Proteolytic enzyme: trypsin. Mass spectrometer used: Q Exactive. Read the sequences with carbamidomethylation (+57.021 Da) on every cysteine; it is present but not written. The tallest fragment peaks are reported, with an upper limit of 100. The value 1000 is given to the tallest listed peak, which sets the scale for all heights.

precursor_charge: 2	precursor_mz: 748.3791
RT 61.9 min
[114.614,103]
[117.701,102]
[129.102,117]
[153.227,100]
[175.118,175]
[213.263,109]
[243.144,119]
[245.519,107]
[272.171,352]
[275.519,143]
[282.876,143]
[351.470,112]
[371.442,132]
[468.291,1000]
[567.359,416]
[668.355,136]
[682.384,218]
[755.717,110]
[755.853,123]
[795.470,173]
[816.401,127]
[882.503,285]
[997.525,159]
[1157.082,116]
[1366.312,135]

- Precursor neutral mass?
  M = (m/z − 1.00728) × 2 = 1494.744 Da.

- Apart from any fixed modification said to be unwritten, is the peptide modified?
  The answer is no.

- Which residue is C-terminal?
  R (arginine).

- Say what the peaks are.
  175.118 → y(1) +R
272.171 → y(2) +P
468.291 → y(4) +PV
567.359 → y(5) +V
682.384 → y(6) +D
795.470 → y(7) +L
882.503 → y(8) +S
997.525 → y(9) +D
129.102 → a(2)

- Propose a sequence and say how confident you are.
  VGGGGGGGDSLDVPVPR (prob. 99%)

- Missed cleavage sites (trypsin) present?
  Missed cleavages: none.